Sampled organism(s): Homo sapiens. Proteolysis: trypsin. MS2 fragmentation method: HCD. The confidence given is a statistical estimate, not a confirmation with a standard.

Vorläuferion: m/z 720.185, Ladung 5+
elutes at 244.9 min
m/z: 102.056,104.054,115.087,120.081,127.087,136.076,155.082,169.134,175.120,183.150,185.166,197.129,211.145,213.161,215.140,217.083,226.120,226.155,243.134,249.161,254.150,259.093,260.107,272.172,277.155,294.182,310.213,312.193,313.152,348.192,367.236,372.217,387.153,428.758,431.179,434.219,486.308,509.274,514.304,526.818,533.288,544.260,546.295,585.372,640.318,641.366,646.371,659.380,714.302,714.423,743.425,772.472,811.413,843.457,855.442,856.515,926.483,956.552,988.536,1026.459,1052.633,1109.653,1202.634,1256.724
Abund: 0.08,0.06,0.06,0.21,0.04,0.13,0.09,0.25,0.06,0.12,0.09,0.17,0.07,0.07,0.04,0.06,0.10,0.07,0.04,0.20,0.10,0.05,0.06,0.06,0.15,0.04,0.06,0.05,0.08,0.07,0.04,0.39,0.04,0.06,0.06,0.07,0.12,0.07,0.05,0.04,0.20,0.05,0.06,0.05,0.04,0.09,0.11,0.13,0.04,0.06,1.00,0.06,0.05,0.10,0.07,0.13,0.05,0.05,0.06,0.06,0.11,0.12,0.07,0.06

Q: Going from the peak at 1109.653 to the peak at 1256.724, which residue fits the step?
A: The two peaks differ by 147.071; this matches phenylalanine (F), residue mass 147.068.

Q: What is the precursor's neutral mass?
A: It is 3595.889 Da, since (m/z − 1.00728) × 5 gives that value.

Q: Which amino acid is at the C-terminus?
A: Arginine (R).

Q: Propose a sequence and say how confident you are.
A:
1. YIAPTILTDVDPQSPVMQEEIFGPVLPIVC[Carbamidomethyl]VR - 99%

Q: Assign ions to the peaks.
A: immonium E 102.056, immonium M 104.054, immonium F 120.081, int. GP-CO 127.087, immonium Y 136.076, int. GP 155.082, int. PV-CO 169.134, y(1) 175.120, int. LP-CO 183.150, int. VL-CO 185.166, int. PV 197.129, int. LP 211.145, int. VL 213.161, int. TI 215.140, int. TD 217.083, int. PQ 226.120, int. EI 243.134, a(2) 249.161, int. GPV 254.150, int. EE 259.093, int. MQ 260.107, b(2) 277.155, int. PTI-H2O 294.182, int. PVL 310.213, int. PTI 312.193, int. PQS 313.152, b(3) 348.192, int. GPVL 367.236, y(6)^2 372.217, int. QEE 387.153, y(7)^2 428.758, int. TDVD 431.179, y(3) 434.219, int. PQSPV 509.274, y(9)^2 526.818, y(4) 533.288, b(5) 546.295, int. PQSPVM 640.318, b(6)-H2O 641.366, y(5) 646.371, b(6) 659.380, y(6) 743.425, y(7) 856.515, b(9) 988.536, y(9) 1052.633, y(10) 1109.653, b(11) 1202.634, y(11) 1256.724

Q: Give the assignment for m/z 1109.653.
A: m/z: 1109.653 | Ion: y(10) | Description: the last 10 residues (GPVLPIVCVR), charge 1+